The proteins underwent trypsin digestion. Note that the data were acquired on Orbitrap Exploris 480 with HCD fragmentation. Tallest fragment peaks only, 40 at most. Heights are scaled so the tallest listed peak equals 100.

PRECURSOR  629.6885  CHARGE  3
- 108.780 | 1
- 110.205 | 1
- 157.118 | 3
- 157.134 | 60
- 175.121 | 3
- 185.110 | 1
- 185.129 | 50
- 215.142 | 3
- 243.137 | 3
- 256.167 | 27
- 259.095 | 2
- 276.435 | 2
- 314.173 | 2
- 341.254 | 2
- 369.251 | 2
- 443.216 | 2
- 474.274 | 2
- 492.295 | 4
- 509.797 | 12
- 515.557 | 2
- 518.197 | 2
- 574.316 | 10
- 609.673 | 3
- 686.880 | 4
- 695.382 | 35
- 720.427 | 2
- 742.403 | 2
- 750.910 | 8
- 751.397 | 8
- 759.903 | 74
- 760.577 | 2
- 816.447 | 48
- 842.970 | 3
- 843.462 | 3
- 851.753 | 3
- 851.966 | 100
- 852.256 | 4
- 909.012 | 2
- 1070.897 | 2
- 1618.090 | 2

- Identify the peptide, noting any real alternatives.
  ALALEELEAARVEFLGR
ID confidence: 0.99
Other contenders: none found

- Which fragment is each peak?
  851.966 y15 2+, 759.903 y13 2+, 157.134 a2, 185.129 b2, 816.447 y14 2+, 695.382 y12 2+, 256.167 b3, 509.797 y9 2+, 574.316 y10 2+, 751.397 y13-NH3 2+, 492.295 y4, 215.142 internal LE-CO, 243.137 internal LE, 175.121 y1, 474.274 y8 2+, 259.095 internal EE, 341.254 a4, 314.173 internal ALE, 443.216 internal ALEE, 369.251 b4

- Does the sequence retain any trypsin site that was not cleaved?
  n = 1; after R11.

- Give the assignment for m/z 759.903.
  At m/z 759.903: y13 2+, corresponding to the last 13 residues (EELEAARVEFLGR), charge 2+.

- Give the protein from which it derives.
  Phenylalanine--tRNA ligase alpha subunit (pheS, A0A4P6HMY0, Solidesulfovibrio carbinolicus), residues 24 to 40.